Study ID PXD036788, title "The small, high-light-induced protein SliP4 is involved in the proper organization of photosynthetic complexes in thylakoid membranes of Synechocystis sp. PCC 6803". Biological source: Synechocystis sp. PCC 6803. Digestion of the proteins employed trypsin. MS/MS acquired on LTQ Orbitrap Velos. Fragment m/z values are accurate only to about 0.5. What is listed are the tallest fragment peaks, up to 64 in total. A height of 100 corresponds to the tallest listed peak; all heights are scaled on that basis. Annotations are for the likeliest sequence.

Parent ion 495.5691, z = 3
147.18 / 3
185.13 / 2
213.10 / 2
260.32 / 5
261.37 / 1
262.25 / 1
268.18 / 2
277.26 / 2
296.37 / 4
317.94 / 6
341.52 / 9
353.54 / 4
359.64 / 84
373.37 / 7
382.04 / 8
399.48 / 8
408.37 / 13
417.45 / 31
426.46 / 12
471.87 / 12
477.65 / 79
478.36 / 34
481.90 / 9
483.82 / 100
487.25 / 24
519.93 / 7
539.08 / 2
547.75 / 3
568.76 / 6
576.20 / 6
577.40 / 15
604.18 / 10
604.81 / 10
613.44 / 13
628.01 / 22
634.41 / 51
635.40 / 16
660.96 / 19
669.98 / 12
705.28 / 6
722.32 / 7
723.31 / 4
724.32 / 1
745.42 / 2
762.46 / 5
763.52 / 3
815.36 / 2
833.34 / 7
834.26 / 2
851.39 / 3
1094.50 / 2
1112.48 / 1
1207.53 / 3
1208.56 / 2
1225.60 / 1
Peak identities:
  147.18 y1+
  260.32 y2+
  373.37 y3+
  487.25 y4+
  634.41 y5+
  317.94 y5++
  762.46 y6+
  382.04 y6++
  519.93 y8++
  577.40 y9++
  628.01 y10++
  851.39 b7+
  426.46 b7++
  1112.48 b9+
  1225.60 b10+
  613.44 b10++
  669.98 b11++
  745.42 y6-NH3+
  213.10 b2-H2O+
  576.20 b5-H2O+
  705.28 b6-H2O+
  833.34 b7-H2O+
  417.45 b7-H2O++
  547.75 b9-H2O++
  1207.53 b10-H2O+
  604.18 b10-H2O++
  660.96 b11-H2O++
  635.40 y5+ M+1
  763.52 y6+ M+1
Call: ETTDM(+15.99)EQFNLLK (confidence 99%)
Formula: C63H101N15O24S | Theoretical neutral mass: 1483.6865 Da | Precursor error: -0.7 ppm | Matched intensity: 43% | Protein: NAD(P)H-quinone oxidoreductase subunit 4L (ndhE, P26524) | Protein positions: 91-102 | Order taken from the database: E1-T2, M5-E6